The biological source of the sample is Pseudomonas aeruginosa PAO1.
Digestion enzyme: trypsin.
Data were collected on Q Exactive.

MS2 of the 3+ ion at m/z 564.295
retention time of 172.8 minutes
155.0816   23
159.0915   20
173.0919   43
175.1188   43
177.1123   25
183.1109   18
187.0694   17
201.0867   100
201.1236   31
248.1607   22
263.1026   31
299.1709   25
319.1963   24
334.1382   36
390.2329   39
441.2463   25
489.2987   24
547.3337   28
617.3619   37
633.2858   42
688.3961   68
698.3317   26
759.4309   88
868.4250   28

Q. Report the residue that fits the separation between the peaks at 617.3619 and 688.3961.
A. The difference is 71.0342, which corresponds to alanine (A), residue mass 71.0371.

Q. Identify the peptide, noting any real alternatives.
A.
* AEVDFAAEVAAQVAATK: high

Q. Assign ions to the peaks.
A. b2 201.0867, y8 759.4309, y7 688.3961, a2 173.0919, b6 633.2858, y4 390.2329, y6 617.3619, int(DFA) 334.1382, int(DF) 263.1026, int(AQV) 299.1709, y5 489.2987, y3 319.1963, y2 248.1607

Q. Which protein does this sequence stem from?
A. Elongation factor Ts (tsf, O82851), residues 272 to 288.

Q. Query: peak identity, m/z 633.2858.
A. At m/z 633.2858 the ion is b6, which denotes the first 6 residues (AEVDFA), charge 1+.